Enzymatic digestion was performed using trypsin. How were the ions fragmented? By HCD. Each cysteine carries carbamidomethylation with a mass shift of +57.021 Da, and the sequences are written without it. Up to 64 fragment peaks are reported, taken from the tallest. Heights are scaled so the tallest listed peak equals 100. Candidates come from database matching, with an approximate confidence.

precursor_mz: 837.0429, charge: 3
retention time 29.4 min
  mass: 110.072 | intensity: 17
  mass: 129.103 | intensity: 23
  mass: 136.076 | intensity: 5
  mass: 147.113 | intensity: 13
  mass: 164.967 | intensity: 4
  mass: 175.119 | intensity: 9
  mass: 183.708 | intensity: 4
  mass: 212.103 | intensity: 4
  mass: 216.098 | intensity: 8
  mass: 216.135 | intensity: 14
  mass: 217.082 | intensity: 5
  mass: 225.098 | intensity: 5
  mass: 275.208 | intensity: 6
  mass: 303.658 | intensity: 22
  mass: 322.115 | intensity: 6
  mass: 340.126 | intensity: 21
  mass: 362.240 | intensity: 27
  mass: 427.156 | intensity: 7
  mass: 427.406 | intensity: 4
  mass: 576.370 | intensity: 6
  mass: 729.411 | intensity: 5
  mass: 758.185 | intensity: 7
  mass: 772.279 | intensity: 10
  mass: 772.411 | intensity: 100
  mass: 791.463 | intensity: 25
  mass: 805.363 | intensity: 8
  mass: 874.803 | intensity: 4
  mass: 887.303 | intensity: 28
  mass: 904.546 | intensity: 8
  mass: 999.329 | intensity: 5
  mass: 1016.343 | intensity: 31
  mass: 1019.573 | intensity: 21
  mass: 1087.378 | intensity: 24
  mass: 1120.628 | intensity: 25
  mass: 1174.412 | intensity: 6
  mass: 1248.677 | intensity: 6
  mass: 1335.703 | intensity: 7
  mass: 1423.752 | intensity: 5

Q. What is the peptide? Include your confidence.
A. DSHSSEEDEASSQTDLSQTISKK [confident]

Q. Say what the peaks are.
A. [(110.072, "imm(H)"), (129.103, "y1-H2O"), (147.113, "y1"), (216.098, "int(SQ)"), (216.135, "int(SK)"), (217.082, "int(SE)"), (225.098, "int(SH)"), (275.208, "y2"), (322.115, "b6^2"), (340.126, "b3"), (362.240, "y3"), (427.156, "b4"), (576.370, "y5"), (772.279, "b7"), (791.463, "y7"), (887.303, "b8"), (904.546, "y8"), (1016.343, "b9"), (1019.573, "y9"), (1087.378, "b10"), (1120.628, "y10"), (1174.412, "b11"), (1248.677, "y11"), (1335.703, "y12")]

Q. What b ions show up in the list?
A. b3, b4, b6, b7, b8, b9, b10 and b11.

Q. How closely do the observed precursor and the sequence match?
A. That is an error of -1.2 ppm, since the calculated m/z is 837.0439.

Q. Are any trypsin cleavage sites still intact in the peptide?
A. Missed cleavages: 1; C-terminal to K22.